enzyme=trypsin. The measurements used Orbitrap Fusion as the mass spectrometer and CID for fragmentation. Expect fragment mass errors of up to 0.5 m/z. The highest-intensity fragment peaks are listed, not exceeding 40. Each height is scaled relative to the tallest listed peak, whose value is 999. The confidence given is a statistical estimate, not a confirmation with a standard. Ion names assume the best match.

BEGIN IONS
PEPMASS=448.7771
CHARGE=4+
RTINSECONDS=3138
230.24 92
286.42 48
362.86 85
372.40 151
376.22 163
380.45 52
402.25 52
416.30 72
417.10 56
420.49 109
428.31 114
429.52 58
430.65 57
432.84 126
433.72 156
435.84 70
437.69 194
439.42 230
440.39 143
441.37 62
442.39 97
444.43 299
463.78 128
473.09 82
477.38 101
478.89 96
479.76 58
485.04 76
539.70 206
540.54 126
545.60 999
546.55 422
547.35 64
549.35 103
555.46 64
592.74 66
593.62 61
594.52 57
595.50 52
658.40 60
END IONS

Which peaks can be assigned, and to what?
372.40  b_5+++
376.22  y_1+
439.42  b_7+++
444.43  parent-H2O++++
477.38  y_2+
658.40  b_7++

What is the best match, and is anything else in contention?
(+229.16)-K(+229.16)IREESNTK(+229.16)
P(correct): 85%